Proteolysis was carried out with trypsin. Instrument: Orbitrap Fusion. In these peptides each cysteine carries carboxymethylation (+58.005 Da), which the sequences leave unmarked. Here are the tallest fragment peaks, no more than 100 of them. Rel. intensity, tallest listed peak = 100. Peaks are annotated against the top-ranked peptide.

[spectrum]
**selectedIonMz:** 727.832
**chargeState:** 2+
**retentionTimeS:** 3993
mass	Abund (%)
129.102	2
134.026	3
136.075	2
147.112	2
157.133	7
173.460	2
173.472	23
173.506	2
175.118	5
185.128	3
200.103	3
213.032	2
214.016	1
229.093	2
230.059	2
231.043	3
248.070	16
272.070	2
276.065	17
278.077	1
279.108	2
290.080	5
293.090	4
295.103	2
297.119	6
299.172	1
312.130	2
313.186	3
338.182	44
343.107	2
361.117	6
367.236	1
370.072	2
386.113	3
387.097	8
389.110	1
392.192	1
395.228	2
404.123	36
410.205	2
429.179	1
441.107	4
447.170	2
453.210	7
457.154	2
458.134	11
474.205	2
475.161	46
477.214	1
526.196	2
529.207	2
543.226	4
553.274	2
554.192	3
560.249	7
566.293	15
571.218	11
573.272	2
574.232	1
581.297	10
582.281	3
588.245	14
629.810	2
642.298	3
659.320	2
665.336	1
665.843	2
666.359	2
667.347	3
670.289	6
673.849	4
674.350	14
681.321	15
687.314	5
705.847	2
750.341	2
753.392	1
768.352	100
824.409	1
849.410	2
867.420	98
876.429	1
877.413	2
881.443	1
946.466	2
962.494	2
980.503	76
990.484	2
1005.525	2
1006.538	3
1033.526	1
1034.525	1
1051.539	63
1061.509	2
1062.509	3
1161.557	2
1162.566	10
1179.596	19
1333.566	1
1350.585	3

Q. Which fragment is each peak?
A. {"136.075": "Y immonium", "157.133": "internal AL-CO", "175.118": "y1", "185.128": "internal AL", "200.103": "internal QA", "248.070": "a2", "276.065": "b2", "290.080": "internal CQ", "313.186": "internal QAL", "338.182": "y2", "361.117": "internal CQA", "386.113": "b3-H2O", "387.097": "b3-NH3", "404.123": "b3", "453.210": "y3", "457.154": "b4-H2O", "458.134": "b4-NH3", "475.161": "b4", "560.249": "a5", "566.293": "y4", "571.218": "b5-NH3", "581.297": "y10-H2O^2", "588.245": "b5", "659.320": "a6", "670.289": "b6-NH3", "681.321": "y5", "687.314": "b6", "750.341": "y6-H2O", "768.352": "y6", "849.410": "y7-H2O", "867.420": "y7", "962.494": "y8-H2O", "980.503": "y8", "1033.526": "y9-H2O", "1034.525": "y9-H2O M+1", "1051.539": "y9", "1162.566": "y10-NH3", "1179.596": "y10"}

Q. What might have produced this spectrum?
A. NCQALVSDIDYR
Confidence in the match: 0.99
Close rivals: none

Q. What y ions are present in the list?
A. y1, y2, y3, y4, y5, y6, y7, y8, y9 and y10.